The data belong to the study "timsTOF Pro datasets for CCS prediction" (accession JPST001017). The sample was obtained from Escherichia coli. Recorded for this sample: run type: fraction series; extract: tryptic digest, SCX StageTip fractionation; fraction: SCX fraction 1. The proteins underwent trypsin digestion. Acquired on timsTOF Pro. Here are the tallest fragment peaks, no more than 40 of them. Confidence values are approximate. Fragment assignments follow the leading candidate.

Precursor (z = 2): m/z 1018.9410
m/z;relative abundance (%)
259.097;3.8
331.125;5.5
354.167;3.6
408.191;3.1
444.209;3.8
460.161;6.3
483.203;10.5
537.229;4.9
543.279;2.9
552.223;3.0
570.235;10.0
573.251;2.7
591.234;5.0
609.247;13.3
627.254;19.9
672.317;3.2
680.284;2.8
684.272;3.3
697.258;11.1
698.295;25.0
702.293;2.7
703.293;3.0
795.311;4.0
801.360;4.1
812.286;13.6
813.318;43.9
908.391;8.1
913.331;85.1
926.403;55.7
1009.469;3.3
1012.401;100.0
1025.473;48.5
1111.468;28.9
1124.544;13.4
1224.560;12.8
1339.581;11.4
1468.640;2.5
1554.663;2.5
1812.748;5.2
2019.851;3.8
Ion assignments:
408.191 y3
537.229 y4
697.258 y5
812.286 y6
913.331 y7
1012.401 y8
1111.468 y9
1224.560 y10
1339.581 y11
1554.663 y14
1812.748 y16
354.167 b3
483.203 b4
570.235 b5
627.254 b6
698.295 b7
813.318 b8
926.403 b9
1025.473 b10
1124.544 b11
552.223 b5-H2O
609.247 b6-H2O
680.284 b7-H2O
795.311 b8-H2O
908.391 b9-H2O
Top candidate: (pyro)-QIEESGADLVVTDC(cam)ETC(cam)K
Reliability: 0.99
Modified residues: cyclisation to pyroglutamate on the N-terminus, carbamidomethylation on C14 and carbamidomethylation on C17 | Calculated mass: 2035.8714 Da | Mass error: -2.0 ppm | Intensity explained: 91% | Bonds covered: 14 of 17 | Protein: Anaerobic glycerol-3-phosphate dehydrogenase subunit C (glpC, P0A997) | Location: 356-373 | Residues whose order the peaks leave open: Q1-I2, T16-K18